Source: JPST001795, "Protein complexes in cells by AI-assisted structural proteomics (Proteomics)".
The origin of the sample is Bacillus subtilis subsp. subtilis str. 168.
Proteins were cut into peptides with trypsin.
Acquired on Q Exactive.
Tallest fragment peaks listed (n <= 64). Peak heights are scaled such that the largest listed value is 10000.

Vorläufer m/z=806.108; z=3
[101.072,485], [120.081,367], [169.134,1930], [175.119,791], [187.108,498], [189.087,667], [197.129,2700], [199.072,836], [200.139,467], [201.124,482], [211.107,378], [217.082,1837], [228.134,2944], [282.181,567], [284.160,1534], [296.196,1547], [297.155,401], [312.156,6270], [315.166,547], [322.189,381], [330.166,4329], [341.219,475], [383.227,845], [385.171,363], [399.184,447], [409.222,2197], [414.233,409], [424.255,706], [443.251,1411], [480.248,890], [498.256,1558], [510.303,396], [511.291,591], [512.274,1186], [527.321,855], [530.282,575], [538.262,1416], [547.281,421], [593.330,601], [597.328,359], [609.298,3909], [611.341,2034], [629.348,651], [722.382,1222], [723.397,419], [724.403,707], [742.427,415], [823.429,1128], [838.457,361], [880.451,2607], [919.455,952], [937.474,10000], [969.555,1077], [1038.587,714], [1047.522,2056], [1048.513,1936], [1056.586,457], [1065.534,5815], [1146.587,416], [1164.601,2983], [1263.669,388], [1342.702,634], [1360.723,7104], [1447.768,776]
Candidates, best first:
  DTLLSVLNLSPVVQGGTIAESFR (secure, 99%)
Modifications: none
Calculated monoisotopic mass: 2415.3009 Da
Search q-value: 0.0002
Protein match: Uncharacterized protein YvbT (yvbT, O32254)
Protein's organism: Bacillus subtilis
Observed mass: 2415.302 Da
Order not shown by the fragments: D1-T2, N8-L9
What each peak is:
[101.072,485] <Q immonium>, [120.081,367] <F immonium>, [169.134,1930] <int(PV-28)>, [175.119,791] <y1>, [187.108,498] <int(SV)>, [189.087,667] <a2>, [197.129,2700] <int(PV)>, [199.072,836] <b2-18>, [200.139,467] <int(LN-28)>, [201.124,482] <int(LS)>, [211.107,378] <unknown>, [217.082,1837] <b2>, [228.134,2944] <int(LN)>, [282.181,567] <unknown>, [284.160,1534] <int(SPV)>, [296.196,1547] <int(PVV)>, [297.155,401] <int(NLS-18)>, [312.156,6270] <b3-18>, [315.166,547] <int(NLS)>, [322.189,381] <y2>, [330.166,4329] <b3>, [341.219,475] <int(LNL)>, [383.227,845] <int(SPVV)>, [385.171,363] <unknown>, [399.184,447] <unknown>, [409.222,2197] <y3>, [414.233,409] <int(SVLN)>, [424.255,706] <int(PVVQ)>, [443.251,1411] <b4>, [480.248,890] <unknown>, [498.256,1558] <unknown>, [510.303,396] <unknown>, [511.291,591] <unknown>, [512.274,1186] <b5-18>, [527.321,855] <unknown>, [530.282,575] <b5>, [538.262,1416] <y4>, [547.281,421] <unknown>, [593.330,601] <unknown>, [597.328,359] <unknown>, [609.298,3909] <y5>, [611.341,2034] <b6-18>, [629.348,651] <b6>, [722.382,1222] <y6>, [723.397,419] <unknown>, [724.403,707] <unknown>, [742.427,415] <b7>, [823.429,1128] <y7>, [838.457,361] <b8-18>, [880.451,2607] <y8>, [919.455,952] <y9-18>, [937.474,10000] <y9>, [969.555,1077] <b9>, [1038.587,714] <b10-18>, [1047.522,2056] <y10-18>, [1048.513,1936] <y10-17>, [1056.586,457] <b10>, [1065.534,5815] <y10>, [1146.587,416] <y11-18>, [1164.601,2983] <y11>, [1263.669,388] <y12>, [1342.702,634] <y13-18>, [1360.723,7104] <y13>, [1447.768,776] <y14>